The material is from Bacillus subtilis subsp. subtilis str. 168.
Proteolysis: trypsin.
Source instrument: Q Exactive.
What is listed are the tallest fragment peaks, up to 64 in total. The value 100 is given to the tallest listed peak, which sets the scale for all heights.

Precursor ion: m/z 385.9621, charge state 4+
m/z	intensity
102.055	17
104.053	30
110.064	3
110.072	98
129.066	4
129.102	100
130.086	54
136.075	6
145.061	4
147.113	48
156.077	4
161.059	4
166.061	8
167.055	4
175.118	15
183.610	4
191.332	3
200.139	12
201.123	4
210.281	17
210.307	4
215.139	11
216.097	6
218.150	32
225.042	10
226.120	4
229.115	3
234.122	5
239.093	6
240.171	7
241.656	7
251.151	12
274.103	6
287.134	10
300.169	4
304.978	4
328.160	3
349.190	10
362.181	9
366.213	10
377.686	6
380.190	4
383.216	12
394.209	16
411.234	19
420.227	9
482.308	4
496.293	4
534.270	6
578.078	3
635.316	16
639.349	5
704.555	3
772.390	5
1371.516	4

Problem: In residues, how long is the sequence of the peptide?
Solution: 14 residues in total.

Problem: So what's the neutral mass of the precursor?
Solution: 1539.819 Da, from (m/z − 1.00728) × 4.

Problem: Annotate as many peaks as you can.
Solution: 147.113 = y1 +K, 218.150 = y2 +A, 349.190 = y3 +M, 420.227 = y4 +A, 534.270 = y5 +N, 635.316 = y6 +T, 129.102 = b2(2+) +KK, 130.086 = y1-NH3, 200.139 = y2-H2O, 201.123 = y2-NH3, 377.686 = y7-H2O(2+), 240.171 = b2-NH3, 411.234 = b4-NH3, 639.349 = b6-NH3, 216.097 = internal TN, 251.151 = internal IH, 287.134 = internal TNA, 300.169 = internal KGN, 362.181 = internal EIH-H2O, 380.190 = internal EIH, 102.055 = E immonium, 104.053 = M immonium, 110.072 = H immonium

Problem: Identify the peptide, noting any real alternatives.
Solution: KKGNVEIHTNAMAK 99%

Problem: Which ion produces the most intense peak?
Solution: Assignment for m/z 129.102: b2(2+), i.e. the first 2 residues (KK), charge 2+.

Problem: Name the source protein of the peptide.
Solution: Dihydrolipoyl dehydrogenase (pdhD, P21880), residues 229 to 242.

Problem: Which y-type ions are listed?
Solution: y1, y2, y3, y4, y5 and y6.